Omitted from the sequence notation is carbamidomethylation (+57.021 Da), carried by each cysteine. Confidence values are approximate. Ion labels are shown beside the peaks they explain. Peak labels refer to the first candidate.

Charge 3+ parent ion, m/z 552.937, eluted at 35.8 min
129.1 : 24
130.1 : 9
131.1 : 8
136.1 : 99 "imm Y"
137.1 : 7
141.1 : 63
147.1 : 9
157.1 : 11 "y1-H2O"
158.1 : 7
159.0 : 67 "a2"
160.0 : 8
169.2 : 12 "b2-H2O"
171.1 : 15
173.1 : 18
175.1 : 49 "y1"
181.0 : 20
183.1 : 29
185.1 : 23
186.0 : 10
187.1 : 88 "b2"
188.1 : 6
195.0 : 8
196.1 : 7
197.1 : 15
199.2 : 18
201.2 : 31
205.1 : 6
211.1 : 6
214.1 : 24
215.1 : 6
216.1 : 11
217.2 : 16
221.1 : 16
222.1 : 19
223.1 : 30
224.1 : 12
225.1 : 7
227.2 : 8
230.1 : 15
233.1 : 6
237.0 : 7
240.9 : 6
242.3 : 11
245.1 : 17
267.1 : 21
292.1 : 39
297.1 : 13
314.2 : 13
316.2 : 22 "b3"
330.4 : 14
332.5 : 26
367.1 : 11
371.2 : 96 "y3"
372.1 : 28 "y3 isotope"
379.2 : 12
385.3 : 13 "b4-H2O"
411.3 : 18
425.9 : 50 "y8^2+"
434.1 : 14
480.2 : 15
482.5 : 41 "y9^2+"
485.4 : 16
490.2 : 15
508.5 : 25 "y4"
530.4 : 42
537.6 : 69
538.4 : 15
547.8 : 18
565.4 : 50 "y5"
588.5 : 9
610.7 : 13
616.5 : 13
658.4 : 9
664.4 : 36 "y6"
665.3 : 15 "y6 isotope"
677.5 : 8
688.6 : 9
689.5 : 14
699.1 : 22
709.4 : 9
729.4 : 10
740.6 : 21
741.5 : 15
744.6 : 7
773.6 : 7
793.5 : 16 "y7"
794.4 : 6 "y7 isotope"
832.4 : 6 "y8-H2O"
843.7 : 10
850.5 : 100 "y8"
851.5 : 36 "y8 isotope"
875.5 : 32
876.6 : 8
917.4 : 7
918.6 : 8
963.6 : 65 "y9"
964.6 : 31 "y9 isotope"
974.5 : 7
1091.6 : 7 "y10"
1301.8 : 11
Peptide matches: {"ADESYQIGEVGHPVR": "confident, 99%"}
Monoisotopic mass: 1655.7903 Da
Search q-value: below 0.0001
From protein: Pyruvate carboxylase (pca, I7G857)
Position in protein: 45-59
Organism: Mycolicibacterium smegmatis
Observed mass: 1655.789 Da

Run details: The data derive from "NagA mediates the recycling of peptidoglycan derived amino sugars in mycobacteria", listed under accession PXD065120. Source species: Mycolicibacterium smegmatis. Whole-cell proteomics of Mycobacterium smegmatis wild type and a nagA deletion mutant grown in 7H9 medium to mid-exponential phase. The study asks how loss of the GlcNAc-6-P deacetylase NagA changes cell wall related protein abundance. Recorded for this sample: material: whole cells; medium: Middlebrook 7H9; time: mid-exponential phase (OD600 0.8); genotype: wild type. The protease used was trypsin. Mass spectrometer used: Orbitrap Fusion. Fragments were measured at unit resolution, so match them within 0.5 m/z.